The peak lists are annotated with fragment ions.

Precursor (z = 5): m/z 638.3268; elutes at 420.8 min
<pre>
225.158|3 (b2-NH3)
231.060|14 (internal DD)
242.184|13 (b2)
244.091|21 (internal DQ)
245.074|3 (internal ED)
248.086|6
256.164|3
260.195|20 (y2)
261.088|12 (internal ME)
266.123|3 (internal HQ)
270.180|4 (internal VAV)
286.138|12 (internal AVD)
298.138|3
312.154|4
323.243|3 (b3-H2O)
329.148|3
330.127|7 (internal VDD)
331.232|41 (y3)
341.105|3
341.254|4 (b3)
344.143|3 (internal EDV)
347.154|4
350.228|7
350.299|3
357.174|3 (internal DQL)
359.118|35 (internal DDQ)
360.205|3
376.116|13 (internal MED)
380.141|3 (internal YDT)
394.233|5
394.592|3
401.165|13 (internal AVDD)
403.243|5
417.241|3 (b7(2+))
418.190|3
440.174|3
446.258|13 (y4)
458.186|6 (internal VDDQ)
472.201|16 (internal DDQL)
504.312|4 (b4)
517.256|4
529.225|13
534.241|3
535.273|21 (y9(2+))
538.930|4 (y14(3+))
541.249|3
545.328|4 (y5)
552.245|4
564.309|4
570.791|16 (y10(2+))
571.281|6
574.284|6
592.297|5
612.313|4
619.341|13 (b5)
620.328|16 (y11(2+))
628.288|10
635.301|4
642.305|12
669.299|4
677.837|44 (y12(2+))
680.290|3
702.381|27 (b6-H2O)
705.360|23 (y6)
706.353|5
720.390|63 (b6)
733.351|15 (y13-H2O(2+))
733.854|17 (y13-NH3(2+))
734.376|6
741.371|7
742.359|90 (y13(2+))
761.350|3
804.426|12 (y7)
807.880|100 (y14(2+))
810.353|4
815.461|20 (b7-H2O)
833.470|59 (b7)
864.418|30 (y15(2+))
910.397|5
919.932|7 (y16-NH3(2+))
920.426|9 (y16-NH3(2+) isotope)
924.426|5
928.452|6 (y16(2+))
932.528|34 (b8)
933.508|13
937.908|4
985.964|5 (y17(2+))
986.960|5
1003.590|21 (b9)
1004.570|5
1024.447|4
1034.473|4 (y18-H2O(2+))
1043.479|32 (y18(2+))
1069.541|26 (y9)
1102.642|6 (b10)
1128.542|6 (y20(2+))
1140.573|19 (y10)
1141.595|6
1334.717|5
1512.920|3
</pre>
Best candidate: LKVYDTIVAVDDQLMEDVAHQVC(cam)VDALK (confidence 0.99)
Mods: carbamidomethylation on C23
Molecular formula: C139H227N35O46S2
Share of listed intensity explained: 82%
Bonds covered: 24 of 27
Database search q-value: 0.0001
Neutral mass: 3186.598 Da

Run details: Sample: Trichoplax sp. H2. Conditions of this sample: material: whole animals. Digestion enzyme: trypsin. Note that the data were acquired on Q Exactive with HCD fragmentation.